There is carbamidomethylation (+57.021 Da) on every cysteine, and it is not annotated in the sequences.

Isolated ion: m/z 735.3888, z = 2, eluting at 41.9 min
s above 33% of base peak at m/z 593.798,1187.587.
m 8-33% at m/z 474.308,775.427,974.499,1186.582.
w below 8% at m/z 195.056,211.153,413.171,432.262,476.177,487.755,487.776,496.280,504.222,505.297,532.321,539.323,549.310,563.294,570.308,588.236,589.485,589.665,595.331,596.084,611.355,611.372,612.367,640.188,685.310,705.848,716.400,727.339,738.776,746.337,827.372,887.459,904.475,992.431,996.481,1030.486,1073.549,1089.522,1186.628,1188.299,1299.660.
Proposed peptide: LGIPDAEYHSIVR (prob. 99%)
Modifications: none
Formula: C66H104N18O20
Precursor mass error: -3.0 ppm
Intensity explained: 46%
Cleavages seen: 6 of 12
Peptide ends: one end was not made by the enzyme
Order taken from the database: L1-G2, A6-Y8, S10-R13
Peak labels: 474.308 -> y4 | 487.755 -> y8^2 | 496.280 -> b5 | 549.310 -> b6-H2O | 593.798 -> y10^2 | 611.355 -> y5 | 974.499 -> y8 | 996.481 -> b9 | 1089.522 -> y9 | 1186.582 -> y10 | 1299.660 -> y11

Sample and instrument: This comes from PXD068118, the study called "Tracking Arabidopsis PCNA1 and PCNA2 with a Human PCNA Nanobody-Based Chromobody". The analysed material came from Arabidopsis thaliana. Sample details: material: flower buds; genotype: pPCNA1-PCNA1-TagRFP expressing; treatment: pull-down with RFP-Trap; extract: formaldehyde cross-linked RFP-Trap immunoprecipitate. Digestion enzyme: trypsin. MS/MS acquired on timsTOF Pro 2.